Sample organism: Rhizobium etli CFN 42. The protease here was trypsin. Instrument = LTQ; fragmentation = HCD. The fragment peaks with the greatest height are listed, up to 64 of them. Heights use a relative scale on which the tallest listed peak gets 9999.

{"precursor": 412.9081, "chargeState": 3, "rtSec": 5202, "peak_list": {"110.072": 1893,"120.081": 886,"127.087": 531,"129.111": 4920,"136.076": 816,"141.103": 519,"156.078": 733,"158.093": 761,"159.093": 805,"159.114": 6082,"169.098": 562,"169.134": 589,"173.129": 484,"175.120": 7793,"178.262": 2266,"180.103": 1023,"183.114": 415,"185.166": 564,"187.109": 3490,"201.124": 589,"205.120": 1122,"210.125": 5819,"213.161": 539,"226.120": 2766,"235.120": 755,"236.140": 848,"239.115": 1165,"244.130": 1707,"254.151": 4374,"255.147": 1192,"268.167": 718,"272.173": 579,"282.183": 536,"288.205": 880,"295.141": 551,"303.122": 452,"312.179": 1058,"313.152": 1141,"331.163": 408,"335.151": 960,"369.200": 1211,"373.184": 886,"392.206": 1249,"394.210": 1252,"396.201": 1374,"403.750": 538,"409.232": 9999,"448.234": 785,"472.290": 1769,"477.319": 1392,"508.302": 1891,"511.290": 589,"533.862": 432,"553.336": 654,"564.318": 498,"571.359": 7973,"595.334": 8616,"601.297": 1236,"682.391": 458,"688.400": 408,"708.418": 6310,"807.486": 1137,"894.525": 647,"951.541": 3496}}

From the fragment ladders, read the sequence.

Neutral precursor mass: 1235.702 Da, from m/z 412.9081 at charge 3+.

The y ions, taken from the C-terminus, build up from water plus a proton (19.018):
y1 175.120: +156.102 = R
y2 312.179: +137.059 = H
y3 409.232: +97.053 = P
y4 508.302: +99.070 = V
y5 595.334: +87.032 = S
y6 708.418: +113.084 = L/I
y7 807.486: +99.068 = V
y8 894.525: +87.039 = S
y9 951.541: +57.016 = G
Subtracting the last y ion from MH+: 285.17 = residues not identified by this step

Partial sequence: (285.17 Da)GSVLSVPHR. L = Leu or Ile.

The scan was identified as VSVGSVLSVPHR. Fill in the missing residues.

285.17 Da is VSV, whose residues add up to 285.169.
Whole peptide: calculated 1235.699 Da, measured 1235.702.

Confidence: almost certain, 99%
Ions assigned: {"immonium H": 110.072, "y1-NH3": 158.093, "a2": 159.114, "b2-H2O": 169.098, "internal LS-CO": 173.129, "y1": 175.120, "internal LS-H2O": 183.114, "internal VL-CO": 185.166, "b2": 187.109, "internal LS": 201.124, "y3++": 205.120, "internal VL": 213.161, "internal SVG-H2O": 226.120, "internal PH": 235.120, "internal SVG": 244.130, "b3-H2O": 268.167, "y2": 312.179, "internal SVGS": 331.163, "y3-NH3": 392.206, "y3": 409.232, "y4": 508.302, "b6-H2O": 511.290, "y5": 595.334, "y6": 708.418, "y7": 807.486, "y8": 894.525, "y9": 951.541}